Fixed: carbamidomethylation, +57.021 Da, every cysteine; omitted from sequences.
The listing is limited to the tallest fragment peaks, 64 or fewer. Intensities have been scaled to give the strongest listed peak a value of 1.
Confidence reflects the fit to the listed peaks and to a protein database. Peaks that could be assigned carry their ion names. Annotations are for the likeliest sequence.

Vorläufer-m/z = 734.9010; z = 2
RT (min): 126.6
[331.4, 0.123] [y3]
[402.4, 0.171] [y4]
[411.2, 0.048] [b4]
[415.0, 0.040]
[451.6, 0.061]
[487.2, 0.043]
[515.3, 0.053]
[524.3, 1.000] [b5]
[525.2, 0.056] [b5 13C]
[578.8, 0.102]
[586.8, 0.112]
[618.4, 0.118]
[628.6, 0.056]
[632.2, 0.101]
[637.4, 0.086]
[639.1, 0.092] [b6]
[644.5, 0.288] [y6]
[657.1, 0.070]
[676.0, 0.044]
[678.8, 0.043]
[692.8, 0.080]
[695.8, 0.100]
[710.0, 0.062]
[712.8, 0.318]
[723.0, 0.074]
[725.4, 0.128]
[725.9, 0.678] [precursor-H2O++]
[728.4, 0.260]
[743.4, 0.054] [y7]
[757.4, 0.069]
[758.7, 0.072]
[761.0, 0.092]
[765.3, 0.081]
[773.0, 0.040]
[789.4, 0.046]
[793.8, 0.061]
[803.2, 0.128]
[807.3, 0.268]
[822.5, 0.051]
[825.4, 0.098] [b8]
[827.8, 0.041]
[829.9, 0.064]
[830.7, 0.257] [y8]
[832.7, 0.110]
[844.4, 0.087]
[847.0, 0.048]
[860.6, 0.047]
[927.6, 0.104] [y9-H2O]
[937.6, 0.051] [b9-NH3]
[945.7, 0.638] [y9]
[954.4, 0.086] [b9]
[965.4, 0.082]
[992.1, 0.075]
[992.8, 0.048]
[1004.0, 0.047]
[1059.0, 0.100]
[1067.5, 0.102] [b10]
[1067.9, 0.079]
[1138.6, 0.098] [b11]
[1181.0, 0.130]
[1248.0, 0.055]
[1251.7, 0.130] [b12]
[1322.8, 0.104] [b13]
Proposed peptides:
1. (pyro)-QGQNLDSVEIALAK, probability 0.99
Explained intensity: 52% | Bond coverage: 10 of 13 | Organism: Desulfonema magnum

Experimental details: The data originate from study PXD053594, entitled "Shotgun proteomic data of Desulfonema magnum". organism=Desulfonema magnum str. Montpellier. Recorded for this sample: material: cells; medium: fumarate; extract: whole-cell lysate, in-solution tryptic digest (shotgun). The enzyme used for digestion was trypsin. Instrument = Bruker Daltonics amaZon series. Fragment tolerance: 0.5 m/z.